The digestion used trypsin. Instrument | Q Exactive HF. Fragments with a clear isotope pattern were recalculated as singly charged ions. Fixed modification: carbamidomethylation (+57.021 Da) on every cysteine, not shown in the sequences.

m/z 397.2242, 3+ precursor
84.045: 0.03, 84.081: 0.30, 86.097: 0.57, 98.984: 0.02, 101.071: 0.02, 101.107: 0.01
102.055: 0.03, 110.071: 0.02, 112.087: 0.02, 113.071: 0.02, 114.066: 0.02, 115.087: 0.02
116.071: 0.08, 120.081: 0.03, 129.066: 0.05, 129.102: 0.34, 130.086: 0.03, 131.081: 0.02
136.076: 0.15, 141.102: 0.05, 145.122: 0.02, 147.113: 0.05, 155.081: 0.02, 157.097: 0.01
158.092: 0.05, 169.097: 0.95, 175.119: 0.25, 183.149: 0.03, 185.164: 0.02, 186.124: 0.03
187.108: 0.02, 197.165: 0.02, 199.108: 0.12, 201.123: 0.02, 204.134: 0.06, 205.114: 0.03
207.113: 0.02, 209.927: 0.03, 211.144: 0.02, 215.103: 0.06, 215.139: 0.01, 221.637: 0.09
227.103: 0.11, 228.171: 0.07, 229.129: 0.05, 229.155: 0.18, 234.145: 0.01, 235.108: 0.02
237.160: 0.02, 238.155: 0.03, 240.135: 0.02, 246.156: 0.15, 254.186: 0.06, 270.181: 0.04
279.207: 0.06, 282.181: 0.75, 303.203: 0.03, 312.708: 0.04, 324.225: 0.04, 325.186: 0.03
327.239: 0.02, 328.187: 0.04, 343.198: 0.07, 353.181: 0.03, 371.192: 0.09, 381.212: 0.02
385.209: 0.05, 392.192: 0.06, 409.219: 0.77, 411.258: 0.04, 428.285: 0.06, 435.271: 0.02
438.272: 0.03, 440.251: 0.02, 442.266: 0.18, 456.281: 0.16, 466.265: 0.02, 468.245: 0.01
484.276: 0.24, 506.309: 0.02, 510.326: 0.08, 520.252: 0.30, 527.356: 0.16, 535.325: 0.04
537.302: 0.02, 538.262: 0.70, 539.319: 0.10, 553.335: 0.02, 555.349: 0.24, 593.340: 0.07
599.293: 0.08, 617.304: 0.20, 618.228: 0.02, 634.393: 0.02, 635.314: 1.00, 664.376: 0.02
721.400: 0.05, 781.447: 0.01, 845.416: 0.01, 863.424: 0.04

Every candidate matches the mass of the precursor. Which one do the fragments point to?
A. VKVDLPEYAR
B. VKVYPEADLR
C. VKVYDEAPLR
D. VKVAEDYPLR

A
Matched fragment ions of the b and y series: 13 for A, 4 for B, 5 for C and 4 for D.

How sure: firm
Fragment assignments: 635.314 [y5]; 409.219 [y3]; 538.262 [y4]; 86.097 [immonium L/I]; 84.081 [immonium K-NH3]; 520.252 [y4-H2O]; 175.119 [y1]; 555.349 [b5]; 617.304 [y5-H2O]; 442.266 [b4]; 456.281 [KVDL internal]; 527.356 [a5]; 136.076 [immonium Y]; 246.156 [y2]; 199.108 [PE-CO internal]; 227.103 [PE internal]; 221.637 [b4^2]; 343.198 [KVD internal]; 228.171 [b2]; 215.103 [VD internal]; 392.192 [y3-NH3]; 229.129 [y2-NH3]; 158.092 [y1-NH3]; 328.187 [VDL internal]; 863.424 [y7]; 102.055 [immonium E]; 205.114 [y3^2]; 84.045 [immonium E-H2O]; 211.144 [b2-NH3]; 207.113 [YA-CO internal]; 327.239 [b3]; 235.108 [YA internal]; 187.108 [VD-CO internal]; 112.087 [immonium R-NH3]; 634.393 [b6-H2O]; 101.107 [immonium K]; 781.447 [b7]; 845.416 [y7-H2O]